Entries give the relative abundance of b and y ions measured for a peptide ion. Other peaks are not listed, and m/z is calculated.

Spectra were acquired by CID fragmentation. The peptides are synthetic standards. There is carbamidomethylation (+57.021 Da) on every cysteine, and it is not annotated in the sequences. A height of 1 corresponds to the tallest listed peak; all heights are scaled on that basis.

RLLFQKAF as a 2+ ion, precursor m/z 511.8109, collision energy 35
166.09 0.18 y1;
237.12 0.11 y2;
270.19 0.02 b2;
329.71 0.02 b5++;
365.22 0.11 y3;
383.28 0.10 b3;
393.75 0.04 b6++;
429.27 1.00 b7++;
433.76 0.10 y7++;
493.28 0.20 y4;
530.34 0.18 b4;
640.35 0.01 y5;
658.40 0.43 b5;
753.43 0.01 y6;
786.50 0.31 b6;
857.54 0.09 b7

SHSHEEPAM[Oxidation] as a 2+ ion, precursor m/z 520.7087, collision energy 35
166.05 0.26 y1;
225.10 0.12 b2;
237.09 0.10 y2;
289.62 0.01 b5++;
312.13 0.02 b3;
334.14 0.97 y3;
402.67 0.03 b7++;
438.19 0.09 b8++;
449.19 0.12 b4;
463.19 0.08 y4;
477.19 0.11 y8++;
578.23 0.09 b5;
592.23 0.06 y5;
707.27 1.00 b6;
729.29 0.03 y6;
804.33 0.04 b7;
816.32 0.16 y7;
875.36 0.48 b8

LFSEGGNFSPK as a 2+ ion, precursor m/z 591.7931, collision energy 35
244.17 0.06 y2;
261.16 0.22 b2;
331.20 0.11 y3;
348.19 0.04 b3;
461.72 0.08 y9++;
477.23 0.05 b4;
478.27 0.04 y4;
534.26 0.02 b5;
535.25 0.08 y10++;
649.33 0.06 y6;
705.32 0.01 b7;
706.35 0.26 y7;
835.39 0.17 y8;
852.39 0.05 b8;
922.43 1.00 y9;
939.42 0.06 b9;
1069.49 0.02 y10

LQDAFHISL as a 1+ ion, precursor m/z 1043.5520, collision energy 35
469.28 0.10 y4;
616.35 0.02 y5;
687.38 0.03 y6;
712.34 0.33 b6;
802.41 0.04 y7;
825.43 1.00 b7;
912.46 0.32 b8;
930.47 0.02 y8

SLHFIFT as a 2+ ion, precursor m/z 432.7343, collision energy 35
201.12 0.02 b2;
267.13 0.33 y2;
338.18 0.03 b3;
373.21 0.22 b6++;
389.22 0.02 y6++;
485.25 0.03 b4;
527.29 0.01 y4;
598.33 0.41 b5;
745.40 1.00 b6

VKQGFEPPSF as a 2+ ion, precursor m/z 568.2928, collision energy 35
166.09 0.12 y1;
228.17 0.17 b2;
253.12 0.10 y2;
350.17 0.12 y3;
356.23 0.05 b3;
413.25 0.04 b4;
442.24 0.09 b8++;
447.22 1.00 y4;
485.75 0.28 b9++;
518.76 0.13 y9++;
560.32 0.16 b5;
576.27 0.05 y5;
689.36 0.94 b6;
723.33 0.12 y6;
780.36 0.04 y7;
786.41 0.18 b7;
883.47 0.02 b8;
908.41 0.54 y8;
970.50 0.11 b9;
1036.51 0.01 y9

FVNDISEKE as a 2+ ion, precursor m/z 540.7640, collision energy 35
247.14 0.27 b2;
276.16 0.10 y2;
303.16 0.03 y5++;
360.67 0.02 y6++;
361.19 0.07 b3;
405.20 0.06 y3;
417.70 0.03 y7++;
467.24 0.04 b8++;
476.21 0.13 b4;
492.23 0.35 y4;
589.30 0.15 b5;
605.31 0.12 y5;
676.33 0.05 b6;
720.34 0.16 y6;
805.37 0.06 b7;
834.38 1.00 y7;
933.47 0.13 b8

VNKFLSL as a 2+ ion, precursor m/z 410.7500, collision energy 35
132.10 0.15 y1;
214.12 0.37 b2;
219.13 0.42 y2;
301.69 0.07 b5++;
332.22 0.69 y3;
342.21 0.14 b3;
345.20 0.10 b6++;
479.29 0.20 y4;
489.28 0.14 b4;
602.37 0.44 b5;
607.38 1.00 y5;
689.40 0.32 b6;
721.42 0.56 y6

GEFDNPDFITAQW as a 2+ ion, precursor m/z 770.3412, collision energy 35
333.16 0.18 y2;
334.14 0.06 b3;
404.19 0.07 y3;
449.17 0.11 b4;
505.24 0.58 y4;
563.21 0.60 b5;
618.32 0.37 y5;
660.26 0.03 b6;
880.42 0.02 y7;
922.36 0.39 b8;
977.47 1.00 y8;
1035.44 0.97 b9;
1091.52 0.18 y9;
1136.49 0.17 b10;
1206.54 0.09 y10;
1207.53 0.21 b11;
1335.59 0.38 b12

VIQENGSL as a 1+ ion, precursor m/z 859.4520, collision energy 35
341.22 0.15 b3;
390.20 0.04 y4;
470.26 0.30 b4;
519.24 0.30 y5;
584.30 0.41 b5;
641.33 0.45 b6;
647.30 0.90 y6;
728.36 1.00 b7;
760.38 0.04 y7

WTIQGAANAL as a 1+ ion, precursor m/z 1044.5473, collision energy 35
459.26 0.01 y5;
516.28 0.06 y6;
529.28 0.05 b4;
586.30 0.03 b5;
644.34 0.18 y7;
657.34 0.07 b6;
728.37 0.13 b7;
757.42 0.19 y8;
842.42 0.29 b8;
858.47 0.06 y9;
913.45 1.00 b9

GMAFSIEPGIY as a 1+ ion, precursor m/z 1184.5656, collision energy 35
449.24 0.16 y4;
578.28 0.08 y5;
607.29 0.02 b6;
691.37 0.03 y6;
736.33 0.21 b7;
778.40 0.02 y7;
833.39 0.02 b8;
890.41 0.05 b9;
925.47 0.03 y8;
996.50 0.01 y9;
1003.49 1.00 b10